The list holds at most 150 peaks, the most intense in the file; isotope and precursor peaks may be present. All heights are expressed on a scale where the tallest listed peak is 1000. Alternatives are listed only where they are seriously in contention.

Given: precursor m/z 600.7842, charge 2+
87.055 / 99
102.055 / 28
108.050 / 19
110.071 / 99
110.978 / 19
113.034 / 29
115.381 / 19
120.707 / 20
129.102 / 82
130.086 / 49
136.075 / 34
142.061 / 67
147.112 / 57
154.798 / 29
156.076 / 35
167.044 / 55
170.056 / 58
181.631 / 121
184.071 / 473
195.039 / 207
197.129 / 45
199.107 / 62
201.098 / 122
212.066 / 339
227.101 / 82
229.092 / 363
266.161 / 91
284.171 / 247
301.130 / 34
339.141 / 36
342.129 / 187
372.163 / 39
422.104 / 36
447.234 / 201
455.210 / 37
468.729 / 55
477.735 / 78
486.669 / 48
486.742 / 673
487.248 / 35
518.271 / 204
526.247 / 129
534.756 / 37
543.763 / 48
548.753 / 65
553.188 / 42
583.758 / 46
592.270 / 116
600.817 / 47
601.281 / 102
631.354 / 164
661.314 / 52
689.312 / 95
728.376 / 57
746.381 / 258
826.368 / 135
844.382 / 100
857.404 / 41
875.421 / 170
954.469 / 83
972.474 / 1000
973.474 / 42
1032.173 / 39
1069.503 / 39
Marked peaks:
87.055  a1+
102.055  immonium E
110.071  immonium H
129.102  y1-H2O+
130.086  y1-NH3+
136.075  immonium Y
147.112  y1+
199.107  internal PE-CO
201.098  a2+
212.066  b2-NH3+
227.101  internal PE
229.092  b2+
266.161  y2-H2O+
284.171  y2+
301.130  internal YH
342.129  internal PED
372.163  internal AYH
447.234  y3+
455.210  internal PEDI
477.735  y8-H2O++
486.742  y8++
518.271  y4+
526.247  internal PEDIA
534.756  y9-H2O++
543.763  y9++
553.188  b5-NH3+
592.270  p-NH3++
631.354  y5+
689.312  internal PEDIAY
728.376  y6-H2O+
746.381  y6+
875.421  y7+
954.469  y8-H2O+
972.474  y8+
973.474  y8+ 13C
Suggested sequence: NNPEDIAYHK
Confidence: confident
Could also be: n/a
Chemical formula: C52H77N15O18 | Theoretical neutral mass: 1199.5571 Da | Bonds covered: 9 of 9 | Species: Arabidopsis thaliana | Precursor neutral mass: 1199.554 Da

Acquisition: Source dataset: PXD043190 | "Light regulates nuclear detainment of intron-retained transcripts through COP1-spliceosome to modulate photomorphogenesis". Sampled organism(s): Arabidopsis thaliana. Recorded for this sample: genotype: DCS2 overexpression (YFP tag); treatment: immunoprecipitation bait DCS2 (YFP tag). Proteins were digested with trypsin. Spectra from Orbitrap Fusion, fragmentation method HCD.